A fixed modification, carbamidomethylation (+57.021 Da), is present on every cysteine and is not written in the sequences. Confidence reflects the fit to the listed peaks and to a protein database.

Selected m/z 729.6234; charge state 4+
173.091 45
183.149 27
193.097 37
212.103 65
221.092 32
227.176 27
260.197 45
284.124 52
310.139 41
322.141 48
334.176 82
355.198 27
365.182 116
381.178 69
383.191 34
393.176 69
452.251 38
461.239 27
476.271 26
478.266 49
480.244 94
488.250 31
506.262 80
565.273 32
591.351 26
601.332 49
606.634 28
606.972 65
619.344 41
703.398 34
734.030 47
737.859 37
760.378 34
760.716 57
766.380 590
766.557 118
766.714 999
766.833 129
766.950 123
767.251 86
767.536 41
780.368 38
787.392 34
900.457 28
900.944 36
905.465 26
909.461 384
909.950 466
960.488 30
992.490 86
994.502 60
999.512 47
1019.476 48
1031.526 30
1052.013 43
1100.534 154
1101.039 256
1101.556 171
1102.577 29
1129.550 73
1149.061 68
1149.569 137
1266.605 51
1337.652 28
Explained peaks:
b2 173.091
b3-H2O 212.103
y2 260.197
internal PDA 284.124
internal PPD 310.139
internal TGY 322.141
internal GYI 334.176
a4 365.182
internal PPDA 381.178
internal PDAV 383.191
b4 393.176
y4 476.271
a5 478.266
internal PPDAV 480.244
b5-H2O 488.250
b5 506.262
y10^2+ 565.273
a6 591.351
b6-H2O 601.332
y16^3+ 606.634
b6 619.344
y6 703.398
y20^3+ 734.030
y13^2+ 737.859
y21^3+ 766.380
y21^3+ iso1 766.714
y14^2+ 787.392
y16-H2O^2+ 900.457
y16-NH3^2+ 900.944
y8 905.465
y16^2+ 909.461
y9 992.490
y18^2+ 994.502
b10 999.512
y19^2+ 1052.013
y20^2+ 1100.534
y20^2+ iso1 1101.039
y10 1129.550
y21^2+ 1149.061
y21^2+ iso1 1149.569
y11 1266.605
y12 1337.652
Candidate peptides:
* ATGYILPPDAVPFVHAHHSSDVQSELK, probability 99%
Chemical formula: C132H199N35O40; Theoretical neutral mass: 2914.4614 Da; Intensity explained: 72%; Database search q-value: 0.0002; Neutral mass: 2914.464 Da; Stretches of unproven order: A1-T2, G3-Y4, P12-F13, S20-D21, V22-Q23, S24-E25, L26-K27

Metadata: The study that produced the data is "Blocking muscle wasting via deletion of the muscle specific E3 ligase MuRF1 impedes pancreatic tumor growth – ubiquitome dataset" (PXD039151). Taxon: Mus musculus. Experimental condition: material: tibialis anterior muscle (pooled); extract: diGly (K-ε-GG) ubiquitin remnant peptide enrichment. Enzyme: trypsin. Spectra were recorded on Orbitrap Fusion Lumos using HCD fragmentation.